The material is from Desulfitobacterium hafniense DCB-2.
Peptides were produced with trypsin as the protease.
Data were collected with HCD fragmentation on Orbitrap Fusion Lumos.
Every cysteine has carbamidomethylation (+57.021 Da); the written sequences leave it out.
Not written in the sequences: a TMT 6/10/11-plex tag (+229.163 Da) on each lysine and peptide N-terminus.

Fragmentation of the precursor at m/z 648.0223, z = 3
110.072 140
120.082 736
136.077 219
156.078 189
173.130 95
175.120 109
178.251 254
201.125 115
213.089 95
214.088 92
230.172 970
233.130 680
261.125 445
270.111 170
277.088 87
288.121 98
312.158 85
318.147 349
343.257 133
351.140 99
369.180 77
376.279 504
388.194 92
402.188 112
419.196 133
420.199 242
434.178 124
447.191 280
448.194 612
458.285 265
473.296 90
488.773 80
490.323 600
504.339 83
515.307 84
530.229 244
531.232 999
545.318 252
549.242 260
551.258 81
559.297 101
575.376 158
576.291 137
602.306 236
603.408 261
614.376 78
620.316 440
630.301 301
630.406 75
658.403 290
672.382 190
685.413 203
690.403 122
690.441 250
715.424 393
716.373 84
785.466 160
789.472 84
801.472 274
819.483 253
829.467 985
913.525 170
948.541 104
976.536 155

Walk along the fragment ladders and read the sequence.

A neutral mass of 1941.045 Da follows from the precursor at m/z 648.0223 with charge 3+.

y series | from C-terminus | start H2O + H+ (19.018):
y1 376.279: +357.261 = K(+229.16)
y2 490.323: +114.044 = N
y3 603.408: +113.085 = L/I
y4 690.441: +87.033 = S
y5 819.483: +129.042 = E
From the last y ion to the whole peptide (MH+): 1122.57 = unidentified residues

Here is the b series, read from the N-terminus and starting from a proton (1.007):
b1 343.257: +342.250 = L/I with the terminal +229.16
b2 458.285: +115.028 = D
b3 545.318: +87.033 = S
b4 658.403: +113.085 = L/I
b5 715.424: +57.021 = G
b6 829.467: +114.043 = N
b7 976.536: +147.069 = F

From b 976.536, y 819.483 and the neutral mass: 147.04 = M(+15.99)

Record: peptide IDSLGNFM[Oxidation]ESLNK, matched; mass 1941.028 Da, calculated. Telling L from I takes more than these masses.

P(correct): 0.99
Ions assigned: {"376.279": "y1", "490.323": "y2", "603.408": "y3", "690.441": "y4", "819.483": "y5", "343.257": "b1", "458.285": "b2", "545.318": "b3", "658.403": "b4", "715.424": "b5", "829.467": "b6", "976.536": "b7", "473.296": "y2-NH3", "801.472": "y5-H2O", "630.406": "a4", "948.541": "a7", "120.082": "F immonium", "230.172": "intact tag"}